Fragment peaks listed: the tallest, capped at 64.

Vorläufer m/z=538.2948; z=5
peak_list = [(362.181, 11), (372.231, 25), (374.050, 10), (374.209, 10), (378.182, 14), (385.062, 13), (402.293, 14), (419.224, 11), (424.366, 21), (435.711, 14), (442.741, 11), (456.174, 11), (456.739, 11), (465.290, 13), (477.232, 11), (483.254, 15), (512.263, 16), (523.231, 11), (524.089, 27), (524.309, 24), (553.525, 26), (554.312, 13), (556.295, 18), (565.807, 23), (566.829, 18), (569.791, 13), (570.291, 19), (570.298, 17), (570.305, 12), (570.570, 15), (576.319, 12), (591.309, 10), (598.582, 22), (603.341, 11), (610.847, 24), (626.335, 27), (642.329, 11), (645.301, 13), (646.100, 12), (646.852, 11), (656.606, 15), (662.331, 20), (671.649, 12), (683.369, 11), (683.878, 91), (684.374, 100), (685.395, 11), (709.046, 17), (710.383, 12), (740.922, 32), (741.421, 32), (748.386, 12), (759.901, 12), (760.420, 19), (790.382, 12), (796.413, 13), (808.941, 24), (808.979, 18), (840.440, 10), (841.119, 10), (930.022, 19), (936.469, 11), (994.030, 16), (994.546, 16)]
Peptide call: APQLGPHELQHIFSFLEARDLLR (0.90)
Mods: none
Mass error: +1.2 ppm
Bonds covered: 6 of 22
Order taken from the database: A1-P2, Q3-H7, E8-Q10, H11-I12, F13-S14, F15-E17, A18-R23
Peak identities: y6 2+ = 372.231, y9 2+ = 566.829, b7-H2O = 683.369, y11 2+ = 683.878, y11 2+ M+1 = 684.374, y13 2+ = 808.941, y21 3+ = 840.440, y16 2+ = 994.030

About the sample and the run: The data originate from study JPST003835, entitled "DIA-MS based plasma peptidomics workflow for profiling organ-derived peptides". The sample is from Mus musculus. Keep in mind that nobody digested this sample with a protease before measuring it. Analysis was carried out on timsTOF HT.